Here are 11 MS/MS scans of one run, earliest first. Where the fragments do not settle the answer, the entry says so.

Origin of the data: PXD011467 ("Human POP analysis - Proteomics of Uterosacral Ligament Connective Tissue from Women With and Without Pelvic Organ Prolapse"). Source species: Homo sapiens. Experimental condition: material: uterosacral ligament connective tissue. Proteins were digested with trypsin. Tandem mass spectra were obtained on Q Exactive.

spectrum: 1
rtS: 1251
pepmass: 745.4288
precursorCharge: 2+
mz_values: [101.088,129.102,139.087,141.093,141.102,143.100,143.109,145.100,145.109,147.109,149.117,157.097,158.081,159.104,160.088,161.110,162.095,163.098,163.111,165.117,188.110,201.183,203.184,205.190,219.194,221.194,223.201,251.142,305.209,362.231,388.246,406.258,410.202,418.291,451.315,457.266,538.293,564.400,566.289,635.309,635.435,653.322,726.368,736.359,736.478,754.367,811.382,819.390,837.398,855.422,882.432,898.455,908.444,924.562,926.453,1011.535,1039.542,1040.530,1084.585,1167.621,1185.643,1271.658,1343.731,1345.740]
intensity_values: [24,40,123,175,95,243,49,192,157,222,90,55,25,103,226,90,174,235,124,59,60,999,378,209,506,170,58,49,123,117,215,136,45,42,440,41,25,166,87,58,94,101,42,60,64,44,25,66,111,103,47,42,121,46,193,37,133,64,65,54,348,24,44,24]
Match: [iTRAQ8plex]-TC[Carbamidomethyl]STTALK[iTRAQ8plex] 99%
Intensity explained: 27%; Protein: Heterochromatin protein 1-binding protein 3 (HP1BP3, Q5SSJ5)
Interpreted peaks:
y1: 451.32
y2: 564.40
y3: 635.44
y4: 736.48
y6: 924.56
y7: 1084.59
b1: 406.26
b2: 566.29
b3: 653.32
b4: 754.37
b5: 855.42
b6: 926.45
b7: 1039.54
b3-H2O: 635.31
b4-H2O: 736.36
b5-H2O: 837.40
b6-H2O: 908.44
a2: 538.29
a4: 726.37
a6: 898.46
a7: 1011.54
intact tag: 305.21

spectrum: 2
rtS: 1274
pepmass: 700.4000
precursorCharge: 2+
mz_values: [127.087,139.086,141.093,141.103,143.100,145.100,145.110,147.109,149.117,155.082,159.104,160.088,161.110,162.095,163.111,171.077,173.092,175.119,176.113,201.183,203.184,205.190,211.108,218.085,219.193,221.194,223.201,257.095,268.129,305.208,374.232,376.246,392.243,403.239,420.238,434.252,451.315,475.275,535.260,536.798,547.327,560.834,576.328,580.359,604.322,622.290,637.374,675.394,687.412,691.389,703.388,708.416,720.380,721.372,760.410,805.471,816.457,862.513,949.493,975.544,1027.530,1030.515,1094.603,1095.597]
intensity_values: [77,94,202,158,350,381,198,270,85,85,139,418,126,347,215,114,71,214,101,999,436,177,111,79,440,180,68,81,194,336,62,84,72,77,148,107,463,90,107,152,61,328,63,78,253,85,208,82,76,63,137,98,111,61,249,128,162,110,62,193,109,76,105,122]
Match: [iTRAQ8plex]-DDSVVEK[iTRAQ8plex] 90%
Intensity explained: 10%
Interpreted peaks:
y1: 451.32
y2: 580.36
b1: 420.24
b2: 535.26
b3: 622.29
b4: 721.37
b6: 949.49
a1: 392.24
precursor-H2O++: 691.39

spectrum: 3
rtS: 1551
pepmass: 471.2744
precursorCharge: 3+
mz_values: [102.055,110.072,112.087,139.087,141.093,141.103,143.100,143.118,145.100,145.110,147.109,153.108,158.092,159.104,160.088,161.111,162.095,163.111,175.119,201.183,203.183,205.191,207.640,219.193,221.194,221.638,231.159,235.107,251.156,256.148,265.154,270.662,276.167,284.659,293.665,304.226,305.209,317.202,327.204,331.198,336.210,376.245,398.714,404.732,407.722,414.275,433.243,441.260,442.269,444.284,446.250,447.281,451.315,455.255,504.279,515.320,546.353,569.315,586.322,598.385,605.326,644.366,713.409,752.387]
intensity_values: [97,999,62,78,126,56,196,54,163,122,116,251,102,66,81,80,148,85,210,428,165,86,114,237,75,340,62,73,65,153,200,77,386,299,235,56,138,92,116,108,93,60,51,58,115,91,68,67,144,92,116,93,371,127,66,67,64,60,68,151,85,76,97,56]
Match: [iTRAQ8plex]-HSGIDFK[iTRAQ8plex] 99%
Intensity explained: 39%; Protein: Scaffold protein ILK (ILK, Q13418)
Interpreted peaks:
y1: 451.32
y2: 598.39
y3: 713.41
b1: 442.27
b1++: 221.64
b2++: 265.15
b3: 586.32
b3++: 293.67
b5++: 407.72
b2-H2O++: 256.15
b3-H2O++: 284.66
b5-H2O++: 398.71
a1: 414.28
imm. H: 110.07
intact tag: 305.21

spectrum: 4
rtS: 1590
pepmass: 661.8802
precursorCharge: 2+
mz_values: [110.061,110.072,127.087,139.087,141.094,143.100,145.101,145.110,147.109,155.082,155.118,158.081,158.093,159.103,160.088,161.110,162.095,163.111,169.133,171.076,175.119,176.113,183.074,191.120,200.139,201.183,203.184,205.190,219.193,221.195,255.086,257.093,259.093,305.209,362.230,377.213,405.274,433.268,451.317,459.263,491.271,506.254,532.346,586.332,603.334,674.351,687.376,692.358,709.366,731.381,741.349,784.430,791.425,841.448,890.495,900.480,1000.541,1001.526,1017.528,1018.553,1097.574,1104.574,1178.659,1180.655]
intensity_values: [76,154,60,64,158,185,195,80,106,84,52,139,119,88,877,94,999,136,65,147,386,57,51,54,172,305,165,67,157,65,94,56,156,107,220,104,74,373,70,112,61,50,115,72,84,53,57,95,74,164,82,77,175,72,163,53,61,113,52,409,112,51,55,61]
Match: [iTRAQ8plex]-QVVSVETTR 99%
Intensity explained: 19%; Protein: Echinoderm microtubule-associated protein-like 1 (EML1, O00423)
Interpreted peaks:
y1: 175.12
y3: 377.21
y4: 506.25
y6: 692.36
y7: 791.43
y8: 890.50
b1: 433.27
b2: 532.35
y1-NH3: 158.09
y6-H2O: 674.35
a1: 405.27

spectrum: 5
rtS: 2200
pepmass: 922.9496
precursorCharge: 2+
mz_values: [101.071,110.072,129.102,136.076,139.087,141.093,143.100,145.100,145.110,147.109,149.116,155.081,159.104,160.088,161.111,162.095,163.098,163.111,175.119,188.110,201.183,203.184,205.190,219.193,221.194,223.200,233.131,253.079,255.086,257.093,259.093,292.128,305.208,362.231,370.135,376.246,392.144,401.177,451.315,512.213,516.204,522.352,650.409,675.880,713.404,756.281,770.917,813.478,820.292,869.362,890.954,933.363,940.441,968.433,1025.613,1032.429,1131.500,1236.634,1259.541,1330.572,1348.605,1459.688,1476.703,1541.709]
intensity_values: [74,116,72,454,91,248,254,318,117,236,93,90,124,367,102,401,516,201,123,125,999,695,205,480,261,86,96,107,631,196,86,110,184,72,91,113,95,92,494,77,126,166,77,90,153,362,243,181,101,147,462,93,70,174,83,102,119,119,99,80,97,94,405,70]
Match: [Acetyl]-M[Oxidation]DDREDLVYQAK[iTRAQ8plex] 99%
Intensity explained: 27%; Protein: 14-3-3 protein epsilon (YWHAE, P62258)
Interpreted peaks:
y1: 451.32
y2: 522.35
y3: 650.41
y4: 813.48
y6: 1025.61
y9++: 713.40
y10++: 770.92
b6: 820.29
b7: 933.36
b8: 1032.43
b4-CH4SO: 512.21
b6-CH4SO: 756.28
b7-CH4SO: 869.36
b8-CH4SO: 968.43
b9-CH4SO: 1131.50
precursor-CH4SO++: 890.95
imm. Q: 101.07
imm. Y: 136.08

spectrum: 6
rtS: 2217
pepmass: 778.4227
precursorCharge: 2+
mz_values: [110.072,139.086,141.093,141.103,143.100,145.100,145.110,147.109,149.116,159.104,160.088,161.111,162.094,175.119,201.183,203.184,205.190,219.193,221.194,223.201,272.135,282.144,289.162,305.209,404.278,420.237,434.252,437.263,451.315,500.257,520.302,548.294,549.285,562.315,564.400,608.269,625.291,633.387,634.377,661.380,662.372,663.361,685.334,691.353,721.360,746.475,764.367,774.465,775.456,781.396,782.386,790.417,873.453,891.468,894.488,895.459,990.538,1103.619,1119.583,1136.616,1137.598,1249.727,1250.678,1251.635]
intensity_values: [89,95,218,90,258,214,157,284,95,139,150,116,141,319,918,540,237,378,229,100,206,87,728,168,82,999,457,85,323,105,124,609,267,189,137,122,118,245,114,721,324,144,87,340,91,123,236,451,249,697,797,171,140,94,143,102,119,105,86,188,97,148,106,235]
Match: [iTRAQ8plex]-TEVM[Oxidation]LLNPYR 70%; or [iTRAQ8plex]-DQLLPPSPNNR picked at isotope +1 15%
Interpreted peaks under the best match:
y1: 175.12
y4: 549.29
y5: 662.37
y6: 775.46
b3: 634.38
b4: 781.40
b5: 894.49
b7-H2O: 1103.62

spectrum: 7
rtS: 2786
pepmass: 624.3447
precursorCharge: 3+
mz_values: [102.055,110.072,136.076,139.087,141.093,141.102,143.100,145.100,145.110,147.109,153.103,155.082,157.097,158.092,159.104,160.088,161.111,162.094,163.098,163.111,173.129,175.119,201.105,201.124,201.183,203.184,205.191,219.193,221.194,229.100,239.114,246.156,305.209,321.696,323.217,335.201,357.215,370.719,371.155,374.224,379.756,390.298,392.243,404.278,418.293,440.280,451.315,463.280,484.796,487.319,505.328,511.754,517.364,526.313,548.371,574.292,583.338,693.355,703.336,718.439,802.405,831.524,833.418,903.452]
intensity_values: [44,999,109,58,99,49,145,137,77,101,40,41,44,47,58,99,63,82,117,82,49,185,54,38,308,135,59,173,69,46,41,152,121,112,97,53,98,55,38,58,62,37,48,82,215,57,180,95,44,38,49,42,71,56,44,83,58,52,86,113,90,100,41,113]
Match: [iTRAQ8plex]-LVGSGLHTVEAAGEAR 99%
Intensity explained: 39%; Protein: EMILIN-1 (EMILIN1, Q9Y6C2)
Interpreted peaks:
y1: 175.12
y2: 246.16
y6: 574.29
y7: 703.34
y8: 802.41
y9: 903.45
b1: 418.29
b2: 517.36
b5: 718.44
b6: 831.52
b7++: 484.80
y1-NH3: 158.09
y10-H2O++: 511.75
b8-H2O++: 526.31
a1: 390.30
imm. E: 102.06
imm. H: 110.07

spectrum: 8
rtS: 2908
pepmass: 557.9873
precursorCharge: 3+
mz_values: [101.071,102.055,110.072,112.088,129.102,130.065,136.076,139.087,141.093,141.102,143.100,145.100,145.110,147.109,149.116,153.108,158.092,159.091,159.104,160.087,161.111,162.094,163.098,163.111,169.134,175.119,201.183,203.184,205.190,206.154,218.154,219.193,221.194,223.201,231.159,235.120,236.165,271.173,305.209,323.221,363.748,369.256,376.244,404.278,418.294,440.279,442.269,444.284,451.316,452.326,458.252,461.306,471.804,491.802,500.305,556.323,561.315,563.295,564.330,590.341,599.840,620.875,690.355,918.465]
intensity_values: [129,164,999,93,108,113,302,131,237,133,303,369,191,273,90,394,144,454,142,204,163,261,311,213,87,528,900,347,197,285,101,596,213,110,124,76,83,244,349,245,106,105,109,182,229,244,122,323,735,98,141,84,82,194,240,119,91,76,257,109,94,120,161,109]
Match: [iTRAQ8plex]-RPPVLDESWIR 99%
Intensity explained: 17%; Protein: SUN domain-containing protein 1 (SUN1, O94901)
Interpreted peaks:
y1: 175.12
y4: 561.32
y5: 690.36
y7: 918.47
b1++: 231.16
b6++: 491.80
b7++: 556.32
b8++: 599.84
y1-NH3: 158.09
y2-NH3: 271.17
imm. E: 102.06
imm. R-NH3: 112.09
imm. W: 159.09

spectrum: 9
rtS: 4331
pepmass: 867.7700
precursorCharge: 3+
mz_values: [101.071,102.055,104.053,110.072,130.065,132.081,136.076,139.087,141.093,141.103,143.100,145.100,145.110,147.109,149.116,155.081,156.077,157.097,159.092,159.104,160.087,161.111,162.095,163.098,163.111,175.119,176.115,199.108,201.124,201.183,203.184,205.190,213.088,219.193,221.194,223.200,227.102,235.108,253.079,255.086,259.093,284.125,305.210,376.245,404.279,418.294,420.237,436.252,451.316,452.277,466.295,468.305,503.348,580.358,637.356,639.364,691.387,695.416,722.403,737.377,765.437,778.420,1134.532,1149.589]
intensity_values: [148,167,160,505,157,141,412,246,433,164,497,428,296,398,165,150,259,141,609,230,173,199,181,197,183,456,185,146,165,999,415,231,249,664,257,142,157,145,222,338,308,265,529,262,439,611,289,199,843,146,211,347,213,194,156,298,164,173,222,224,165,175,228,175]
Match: [iTRAQ8plex]-MVSDINNAWGC[Carbamidomethyl]LEQVEK[iTRAQ8plex] 90%
Intensity explained: 18%; Protein: Alpha-actinin-1 (ACTN1, P12814)
Interpreted peaks:
y1: 451.32
y2: 580.36
b1: 436.25
b4: 737.38
b8: 1149.59
imm. Q: 101.07
imm. E: 102.06
imm. M: 104.05
imm. W: 159.09
intact tag: 305.21

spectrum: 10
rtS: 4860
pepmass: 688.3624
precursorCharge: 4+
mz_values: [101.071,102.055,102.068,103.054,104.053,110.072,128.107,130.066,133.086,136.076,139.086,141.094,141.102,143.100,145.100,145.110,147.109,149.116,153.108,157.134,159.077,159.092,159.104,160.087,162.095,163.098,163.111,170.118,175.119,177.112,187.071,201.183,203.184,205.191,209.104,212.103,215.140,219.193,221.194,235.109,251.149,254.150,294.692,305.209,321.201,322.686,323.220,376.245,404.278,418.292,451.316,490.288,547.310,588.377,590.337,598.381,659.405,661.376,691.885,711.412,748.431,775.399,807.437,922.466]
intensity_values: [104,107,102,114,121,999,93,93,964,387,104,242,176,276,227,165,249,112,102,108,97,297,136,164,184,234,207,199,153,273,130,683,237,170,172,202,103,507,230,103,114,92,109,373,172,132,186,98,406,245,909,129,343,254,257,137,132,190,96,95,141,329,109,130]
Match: [iTRAQ8plex]-GQGPMFLDADFVAFTNHFK[iTRAQ8plex] 90%
Intensity explained: 25%; Protein: Dystrophin (DMD, P11532)
Interpreted peaks:
y1: 451.32
y2: 598.38
b2: 490.29
b3: 547.31
b5: 775.40
b6: 922.47
imm. Q: 101.07
imm. M: 104.05
imm. H: 110.07
intact tag: 305.21

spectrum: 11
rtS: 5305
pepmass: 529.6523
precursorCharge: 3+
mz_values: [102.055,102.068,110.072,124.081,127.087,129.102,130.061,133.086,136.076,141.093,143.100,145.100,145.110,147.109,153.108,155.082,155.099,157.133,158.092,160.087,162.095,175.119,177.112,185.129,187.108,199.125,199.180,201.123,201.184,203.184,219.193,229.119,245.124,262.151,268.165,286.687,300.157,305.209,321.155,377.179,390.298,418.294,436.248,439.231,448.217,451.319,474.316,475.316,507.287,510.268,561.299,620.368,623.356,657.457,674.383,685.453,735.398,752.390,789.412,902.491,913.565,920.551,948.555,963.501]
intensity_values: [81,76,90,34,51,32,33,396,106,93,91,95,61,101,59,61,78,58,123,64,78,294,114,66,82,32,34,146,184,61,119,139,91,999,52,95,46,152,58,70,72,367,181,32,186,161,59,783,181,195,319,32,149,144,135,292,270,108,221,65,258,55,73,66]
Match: [iTRAQ8plex]-LGPLLDILADSR 99%
Intensity explained: 55%; Protein: Mannosyl-oligosaccharide glucosidase (MOGS, Q13724)
Interpreted peaks:
y1: 175.12
y2: 262.15
y3: 377.18
y4: 448.22
y5: 561.30
y6: 674.38
y7: 789.41
y8: 902.49
b1: 418.29
b2: 475.32
b4: 685.45
b6: 913.57
y1-NH3: 158.09
y2-NH3: 245.12
a1: 390.30
a4: 657.46
int GP-CO: 127.09
int GP: 155.08
int LA-CO: 157.13
int LA: 185.13
int LD-CO: 201.12
int LD: 229.12
int GPL: 268.17
int LAD: 300.16